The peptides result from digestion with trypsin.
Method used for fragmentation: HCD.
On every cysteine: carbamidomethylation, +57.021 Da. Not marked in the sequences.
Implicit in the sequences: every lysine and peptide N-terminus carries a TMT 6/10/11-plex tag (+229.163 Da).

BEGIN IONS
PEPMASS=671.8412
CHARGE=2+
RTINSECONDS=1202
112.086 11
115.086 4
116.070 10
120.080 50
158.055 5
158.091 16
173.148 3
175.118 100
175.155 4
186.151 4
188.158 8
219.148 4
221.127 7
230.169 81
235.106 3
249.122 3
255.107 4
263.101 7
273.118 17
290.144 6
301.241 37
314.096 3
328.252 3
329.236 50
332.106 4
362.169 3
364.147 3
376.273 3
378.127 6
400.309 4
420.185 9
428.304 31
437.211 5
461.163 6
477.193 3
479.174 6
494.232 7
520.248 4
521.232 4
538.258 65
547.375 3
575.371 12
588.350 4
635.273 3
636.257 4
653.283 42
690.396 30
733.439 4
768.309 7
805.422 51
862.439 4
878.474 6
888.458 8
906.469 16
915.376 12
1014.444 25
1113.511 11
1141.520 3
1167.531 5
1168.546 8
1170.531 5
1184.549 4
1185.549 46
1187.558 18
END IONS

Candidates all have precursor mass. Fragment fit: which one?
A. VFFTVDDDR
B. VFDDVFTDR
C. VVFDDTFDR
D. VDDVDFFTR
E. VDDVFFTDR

VVFDDTFDR, choice C.

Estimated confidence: almost certain
Peak annotations:
imm(R-NH3)	112.09
imm(F)	120.08
y1-NH3	158.09
y1	175.12
TF-CO internal	221.13
whole tag	230.17
FD-CO internal	235.11
TF internal	249.12
FD internal	263.10
y2-NH3	273.12
y2	290.14
a1	301.24
DDT-H2O internal	314.10
b1	329.24
DDT internal	332.11
VFD internal	362.17
DTF internal	364.15
FDD internal	378.13
a2	400.31
y3-NH3	420.19
b2	428.30
y3	437.21
VFDD internal	477.19
FDDT internal	479.17
y4-H2O	520.25
y4-NH3	521.23
y4	538.26
a3	547.38
b3	575.37
y5-H2O	635.27
y5-NH3	636.26
y5	653.28
b4	690.40
y6	768.31
b5	805.42
a6	878.47
b6-H2O	888.46
b6	906.47
y7	915.38
y8	1014.44